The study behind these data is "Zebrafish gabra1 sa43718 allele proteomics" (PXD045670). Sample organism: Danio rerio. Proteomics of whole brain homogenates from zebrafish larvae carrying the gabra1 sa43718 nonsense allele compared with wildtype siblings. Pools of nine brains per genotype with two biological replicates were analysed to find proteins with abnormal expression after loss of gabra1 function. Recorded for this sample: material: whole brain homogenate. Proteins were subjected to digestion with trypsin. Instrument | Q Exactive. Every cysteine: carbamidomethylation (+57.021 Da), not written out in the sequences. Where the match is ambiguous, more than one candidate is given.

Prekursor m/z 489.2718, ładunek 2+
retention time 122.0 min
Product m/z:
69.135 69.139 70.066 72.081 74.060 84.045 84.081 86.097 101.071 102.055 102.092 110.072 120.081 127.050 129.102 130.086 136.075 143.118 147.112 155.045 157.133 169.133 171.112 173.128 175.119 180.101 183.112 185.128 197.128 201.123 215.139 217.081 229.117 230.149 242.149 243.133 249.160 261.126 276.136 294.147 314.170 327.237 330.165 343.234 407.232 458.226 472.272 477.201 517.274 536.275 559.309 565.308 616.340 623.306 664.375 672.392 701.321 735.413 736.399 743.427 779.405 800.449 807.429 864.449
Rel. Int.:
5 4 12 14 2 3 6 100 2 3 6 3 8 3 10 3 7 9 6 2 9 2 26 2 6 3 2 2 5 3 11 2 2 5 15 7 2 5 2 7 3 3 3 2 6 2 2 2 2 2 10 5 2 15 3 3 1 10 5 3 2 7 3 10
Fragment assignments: 84.045 = E-H2O immonium, 84.081 = K-NH3 immonium, 86.097 = L/I immonium, 102.055 = E immonium, 129.102 = y1-H2O, 130.086 = y1-NH3, 143.118 = a2, 147.112 = y1, 157.133 = internal AI-CO, 171.112 = b2, 173.128 = internal IS-CO, 183.112 = internal IS-H2O, 185.128 = internal AI, 201.123 = internal IS, 215.139 = internal EL-CO, 217.081 = internal SE, 230.149 = y2-CH4SO, 242.149 = b3, 243.133 = internal EL, 261.126 = internal LM[+15.9949], 276.136 = y2-H2O, 294.147 = y2, 330.165 = internal ISE, 343.234 = y3-CH4SO, 407.232 = y3, 472.272 = y4-CH4SO, 477.201 = internal SELM[+15.9949], 536.275 = y4, 559.309 = y5-CH4SO, 623.306 = y5, 672.392 = y6-CH4SO, 743.427 = y7-CH4SO, 800.449 = y8-CH4SO, 807.429 = y7, 864.449 = y8
ID: LGAISELM[+15.9949]K [99%]
Modified residues: oxidation on M8
Precursor error: +2.8 ppm
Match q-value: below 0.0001
Protein's organism: Danio rerio
Neutral mass: 976.529 Da